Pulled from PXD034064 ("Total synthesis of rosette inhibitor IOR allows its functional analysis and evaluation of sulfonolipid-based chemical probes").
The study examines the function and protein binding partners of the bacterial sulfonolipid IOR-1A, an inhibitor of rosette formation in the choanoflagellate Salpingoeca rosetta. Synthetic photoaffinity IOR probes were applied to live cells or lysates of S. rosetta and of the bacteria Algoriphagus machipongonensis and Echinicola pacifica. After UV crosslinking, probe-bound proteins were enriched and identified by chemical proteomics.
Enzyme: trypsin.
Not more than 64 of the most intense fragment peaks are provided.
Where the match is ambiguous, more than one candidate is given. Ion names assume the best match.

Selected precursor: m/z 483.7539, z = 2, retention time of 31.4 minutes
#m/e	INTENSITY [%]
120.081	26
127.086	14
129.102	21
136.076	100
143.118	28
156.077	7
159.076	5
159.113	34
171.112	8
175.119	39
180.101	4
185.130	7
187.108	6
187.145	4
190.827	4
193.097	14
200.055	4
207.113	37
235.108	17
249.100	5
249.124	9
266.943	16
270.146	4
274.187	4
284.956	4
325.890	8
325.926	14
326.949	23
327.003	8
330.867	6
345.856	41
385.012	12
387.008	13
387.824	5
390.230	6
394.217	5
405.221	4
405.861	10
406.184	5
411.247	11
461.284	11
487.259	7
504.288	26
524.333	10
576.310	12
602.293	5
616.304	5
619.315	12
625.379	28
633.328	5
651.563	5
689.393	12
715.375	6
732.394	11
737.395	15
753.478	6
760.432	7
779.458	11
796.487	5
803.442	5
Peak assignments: 175.119 is y1, 504.288 is y4, 619.315 is y5, 732.394 is y6, 803.442 is y7, 235.108 is b2, 487.259 is y4-NH3, 602.293 is y5-NH3, 715.375 is y6-NH3, 207.113 is a2, 136.076 is Imm-Y
Top candidate: YALDSK(+43.01)AR
Posterior probability: 0.85
Other possibilities: n/a
Mods: carbamylation on K6; Molecular formula: C41H67N13O14; Calculated monoisotopic mass: 965.4930 Da; Precursor error: +0.2 ppm; Backbone bonds with an ion: 5 of 7; From protein: Uncharacterized protein (PTSG_01927, F2TZC9); Position in protein: 819-826; Protein's organism: Salpingoeca rosetta